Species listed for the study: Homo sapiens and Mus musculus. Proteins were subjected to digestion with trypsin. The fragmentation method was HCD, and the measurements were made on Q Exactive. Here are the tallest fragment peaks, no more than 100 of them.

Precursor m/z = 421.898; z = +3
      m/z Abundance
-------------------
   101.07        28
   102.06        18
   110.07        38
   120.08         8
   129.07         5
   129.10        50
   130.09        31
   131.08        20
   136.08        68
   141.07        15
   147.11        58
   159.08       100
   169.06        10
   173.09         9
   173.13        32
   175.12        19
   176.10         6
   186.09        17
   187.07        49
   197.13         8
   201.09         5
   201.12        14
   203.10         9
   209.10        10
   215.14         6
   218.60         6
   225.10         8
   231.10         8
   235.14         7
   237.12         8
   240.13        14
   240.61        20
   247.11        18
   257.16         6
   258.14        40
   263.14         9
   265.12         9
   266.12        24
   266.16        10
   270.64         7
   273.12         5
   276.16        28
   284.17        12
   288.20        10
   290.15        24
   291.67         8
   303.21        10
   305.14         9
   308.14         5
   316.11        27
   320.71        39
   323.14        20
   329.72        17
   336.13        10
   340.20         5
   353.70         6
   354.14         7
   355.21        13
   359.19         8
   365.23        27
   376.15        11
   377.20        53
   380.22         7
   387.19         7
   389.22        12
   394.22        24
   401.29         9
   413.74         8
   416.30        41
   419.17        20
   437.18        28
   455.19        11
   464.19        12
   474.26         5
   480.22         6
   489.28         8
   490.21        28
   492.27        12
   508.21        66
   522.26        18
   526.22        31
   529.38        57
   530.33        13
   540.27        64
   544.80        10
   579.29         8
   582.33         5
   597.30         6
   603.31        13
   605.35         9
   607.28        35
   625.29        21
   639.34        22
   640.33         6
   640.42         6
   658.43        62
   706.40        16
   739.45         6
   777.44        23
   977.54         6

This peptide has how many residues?
Number of residues: 12.

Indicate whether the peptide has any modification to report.
Nope.

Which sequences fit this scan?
{"TGQSLATLHAHK": "99%"}

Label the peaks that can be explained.
101.07 Q immonium | 110.07 H immonium | 129.10 y1-H2O+ | 130.09 y1-NH3+ | 131.08 a2+ | 141.07 b2-H2O+ | 147.11 y1+ | 159.08 b2+ | 266.16 y2-H2O+ | 273.12 int(GQS) | 284.17 y2+ | 353.70 y6++ | 355.21 y3+ | 380.22 y7-H2O++ | 389.22 y7++ | 474.26 y4-H2O+ | 489.28 y9++ | 492.27 y4+ | 544.80 y10-NH3++ | 605.35 y5+ | 706.40 y6+ | 777.44 y7+ | 977.54 y9+

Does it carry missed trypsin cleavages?
None were missed.